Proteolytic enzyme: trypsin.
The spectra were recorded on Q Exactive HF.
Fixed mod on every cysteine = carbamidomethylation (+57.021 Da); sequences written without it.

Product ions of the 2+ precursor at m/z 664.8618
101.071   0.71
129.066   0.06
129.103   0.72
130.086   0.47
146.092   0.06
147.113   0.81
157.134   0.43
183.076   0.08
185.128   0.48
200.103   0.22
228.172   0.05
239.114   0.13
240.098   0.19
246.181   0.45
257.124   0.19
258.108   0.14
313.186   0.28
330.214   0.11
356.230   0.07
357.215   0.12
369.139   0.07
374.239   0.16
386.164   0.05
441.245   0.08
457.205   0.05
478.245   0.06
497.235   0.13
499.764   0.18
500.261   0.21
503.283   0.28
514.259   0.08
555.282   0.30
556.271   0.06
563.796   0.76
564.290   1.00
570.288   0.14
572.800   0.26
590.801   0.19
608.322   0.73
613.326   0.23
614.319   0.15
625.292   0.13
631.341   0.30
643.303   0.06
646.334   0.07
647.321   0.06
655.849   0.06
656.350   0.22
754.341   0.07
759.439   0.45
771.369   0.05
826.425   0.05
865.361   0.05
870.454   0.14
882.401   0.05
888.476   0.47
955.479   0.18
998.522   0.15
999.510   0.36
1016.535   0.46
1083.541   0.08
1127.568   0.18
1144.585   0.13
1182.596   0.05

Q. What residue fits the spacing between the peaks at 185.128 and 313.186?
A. The match is glutamine (Q): gap 128.058, residue mass 128.059.

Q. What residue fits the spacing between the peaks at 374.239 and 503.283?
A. Peak-to-peak difference 129.044; matches glutamate (E), residue mass 129.043.

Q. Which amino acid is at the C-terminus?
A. K, that is, lysine.

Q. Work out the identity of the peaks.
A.
101.071  imm. Q
129.103  y1-H2O
130.086  y1-NH3
147.113  y1
157.134  a2
185.128  b2
200.103  int. AQ
228.172  y2-H2O
240.098  int. QE-H2O
246.181  y2
257.124  int. QQ
258.108  int. QE
313.186  b3
356.230  y3-H2O
357.215  y3-NH3
374.239  y3
386.164  int. QQE
441.245  b4
457.205  int. AQQE
478.245  b8^2
499.764  y8-H2O^2
500.261  y8-NH3^2
503.283  y4
514.259  int. QQEK
563.796  y9-H2O^2
564.290  y9-NH3^2
570.288  b5
572.800  y9^2
608.322  y10^2
613.326  y5-H2O
614.319  y5-NH3
631.341  y5
655.849  parent-H2O^2
656.350  parent-NH3^2
759.439  y6
888.476  y7
955.479  b8
998.522  y8-H2O
999.510  y8-NH3
1016.535  y8
1083.541  b9
1127.568  y9-NH3
1144.585  y9

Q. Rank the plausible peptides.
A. LAQQEKQEQVK - 0.99